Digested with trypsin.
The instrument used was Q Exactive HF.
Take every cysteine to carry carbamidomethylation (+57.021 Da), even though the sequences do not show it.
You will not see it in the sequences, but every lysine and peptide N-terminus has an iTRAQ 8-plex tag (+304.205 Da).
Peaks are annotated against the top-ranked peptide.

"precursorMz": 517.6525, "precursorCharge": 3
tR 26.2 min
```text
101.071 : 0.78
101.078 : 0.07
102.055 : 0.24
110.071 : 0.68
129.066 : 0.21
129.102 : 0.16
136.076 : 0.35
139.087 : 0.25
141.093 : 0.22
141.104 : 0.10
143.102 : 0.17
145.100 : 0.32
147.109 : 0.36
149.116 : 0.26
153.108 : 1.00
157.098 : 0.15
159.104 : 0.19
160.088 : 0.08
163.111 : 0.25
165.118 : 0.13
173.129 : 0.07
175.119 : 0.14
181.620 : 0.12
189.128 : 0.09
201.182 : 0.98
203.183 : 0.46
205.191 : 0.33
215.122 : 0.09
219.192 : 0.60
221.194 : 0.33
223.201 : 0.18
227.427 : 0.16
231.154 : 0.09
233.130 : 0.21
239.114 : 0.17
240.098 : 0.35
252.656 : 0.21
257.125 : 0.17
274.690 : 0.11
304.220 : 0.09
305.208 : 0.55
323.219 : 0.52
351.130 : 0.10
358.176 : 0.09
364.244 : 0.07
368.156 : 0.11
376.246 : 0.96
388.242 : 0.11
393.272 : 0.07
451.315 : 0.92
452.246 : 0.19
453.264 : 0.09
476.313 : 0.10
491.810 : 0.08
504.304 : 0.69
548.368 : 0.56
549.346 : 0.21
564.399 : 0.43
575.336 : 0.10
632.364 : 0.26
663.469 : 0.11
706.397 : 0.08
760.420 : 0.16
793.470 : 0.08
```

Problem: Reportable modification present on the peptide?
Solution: No.

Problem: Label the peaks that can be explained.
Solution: 451.315 y1 +K | 564.399 y2 +L | 663.469 y3 +V | 376.246 b1 +A | 504.304 b2 +Q | 632.364 b3 +Q | 760.420 b4 +Q | 476.313 a2 | 101.071 imm Q | 305.208 cleaved tag

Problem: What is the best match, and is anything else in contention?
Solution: AQQQQVLK, 99%

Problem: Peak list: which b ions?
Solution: b1, b2, b3 and b4.